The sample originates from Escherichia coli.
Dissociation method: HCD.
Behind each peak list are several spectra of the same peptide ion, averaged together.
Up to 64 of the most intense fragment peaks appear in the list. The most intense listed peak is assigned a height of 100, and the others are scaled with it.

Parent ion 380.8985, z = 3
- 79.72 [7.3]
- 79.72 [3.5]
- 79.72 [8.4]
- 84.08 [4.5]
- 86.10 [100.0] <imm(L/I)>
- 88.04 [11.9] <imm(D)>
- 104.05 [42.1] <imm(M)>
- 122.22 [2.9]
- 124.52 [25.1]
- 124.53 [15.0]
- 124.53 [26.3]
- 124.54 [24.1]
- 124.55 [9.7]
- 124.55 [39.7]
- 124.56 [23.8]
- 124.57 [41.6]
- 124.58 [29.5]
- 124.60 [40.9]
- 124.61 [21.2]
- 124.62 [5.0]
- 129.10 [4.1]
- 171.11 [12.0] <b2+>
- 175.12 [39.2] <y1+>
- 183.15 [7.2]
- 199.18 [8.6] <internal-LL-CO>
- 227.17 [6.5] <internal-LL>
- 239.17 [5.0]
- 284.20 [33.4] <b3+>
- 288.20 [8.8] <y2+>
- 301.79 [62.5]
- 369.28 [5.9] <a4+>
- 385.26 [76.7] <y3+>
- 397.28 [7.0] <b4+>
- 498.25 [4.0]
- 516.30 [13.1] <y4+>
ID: IGLLLDMPLR
How sure: 99%
Modifications: none; Molecular formula: C52H93N13O13S; Share of listed intensity explained: 47%; Cleavages seen: 7 of 9; From protein: DNA-directed RNA polymerase subunit beta' (rpoC, P0A8T7); Residues: 124-133